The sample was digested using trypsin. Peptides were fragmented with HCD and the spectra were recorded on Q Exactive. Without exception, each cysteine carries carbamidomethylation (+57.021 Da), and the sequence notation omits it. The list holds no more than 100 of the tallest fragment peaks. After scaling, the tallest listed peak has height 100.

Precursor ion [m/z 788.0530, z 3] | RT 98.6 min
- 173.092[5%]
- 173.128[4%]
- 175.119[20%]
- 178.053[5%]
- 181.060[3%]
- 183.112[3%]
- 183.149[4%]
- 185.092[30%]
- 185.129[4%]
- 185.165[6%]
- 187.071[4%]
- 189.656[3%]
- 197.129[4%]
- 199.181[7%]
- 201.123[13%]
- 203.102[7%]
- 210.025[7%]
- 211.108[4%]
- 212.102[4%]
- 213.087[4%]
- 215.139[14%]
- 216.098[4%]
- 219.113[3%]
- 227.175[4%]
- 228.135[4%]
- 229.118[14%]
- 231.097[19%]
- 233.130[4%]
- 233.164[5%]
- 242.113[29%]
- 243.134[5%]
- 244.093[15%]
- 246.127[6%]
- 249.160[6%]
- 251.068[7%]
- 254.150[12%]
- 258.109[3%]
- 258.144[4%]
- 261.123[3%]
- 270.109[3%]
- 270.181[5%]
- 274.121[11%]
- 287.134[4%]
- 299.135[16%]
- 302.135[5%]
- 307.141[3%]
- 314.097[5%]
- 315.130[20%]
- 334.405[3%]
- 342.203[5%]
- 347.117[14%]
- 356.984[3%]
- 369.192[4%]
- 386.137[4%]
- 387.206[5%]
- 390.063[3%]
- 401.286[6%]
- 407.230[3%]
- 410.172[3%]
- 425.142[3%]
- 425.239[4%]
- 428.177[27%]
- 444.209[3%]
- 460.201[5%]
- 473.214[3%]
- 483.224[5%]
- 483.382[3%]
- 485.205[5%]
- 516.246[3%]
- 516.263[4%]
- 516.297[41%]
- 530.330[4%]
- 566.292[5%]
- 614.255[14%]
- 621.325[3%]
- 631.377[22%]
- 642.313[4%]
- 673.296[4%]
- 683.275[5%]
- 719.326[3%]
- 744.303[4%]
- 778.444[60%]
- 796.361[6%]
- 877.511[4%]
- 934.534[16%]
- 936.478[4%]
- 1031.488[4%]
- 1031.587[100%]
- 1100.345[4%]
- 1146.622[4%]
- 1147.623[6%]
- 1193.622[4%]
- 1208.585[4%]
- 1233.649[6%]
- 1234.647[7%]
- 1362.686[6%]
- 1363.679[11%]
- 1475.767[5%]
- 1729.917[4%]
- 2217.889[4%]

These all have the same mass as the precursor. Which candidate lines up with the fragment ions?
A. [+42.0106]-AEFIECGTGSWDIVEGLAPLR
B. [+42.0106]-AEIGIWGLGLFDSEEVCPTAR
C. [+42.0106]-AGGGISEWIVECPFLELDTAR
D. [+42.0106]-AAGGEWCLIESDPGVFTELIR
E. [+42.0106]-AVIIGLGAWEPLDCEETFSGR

D.

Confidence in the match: 99%
Annotated peaks: {"y1+": 175.119, "b2+": 185.092, "internal-GE": 187.071, "internal-LI-CO": 199.181, "internal-TE-CO": 203.102, "internal-DP": 213.087, "internal-IE-CO": 215.139, "internal-LI": 227.175, "internal-TE": 231.097, "b3+": 242.113, "internal-IE": 243.134, "internal-GGE": 244.093, "internal-CL-CO": 246.127, "internal-PGV": 254.150, "internal-DPG": 270.109, "internal-CL": 274.121, "b4+": 299.135, "internal-AGGE": 315.130, "internal-WC": 347.117, "internal-CLI": 387.206, "y3+": 401.286, "b5+": 428.177, "internal-WCL": 460.201, "internal-CLIE": 516.246, "y9++": 516.297, "y4+": 530.330, "b6+": 614.255, "y5+": 631.377, "y6+": 778.444, "y7+": 877.511, "y8+": 934.534, "y9+": 1031.587, "y10+": 1146.622, "y10+ iso1": 1147.623, "y11+": 1233.649, "y11+ iso1": 1234.647, "y12+": 1362.686, "y13+": 1475.767}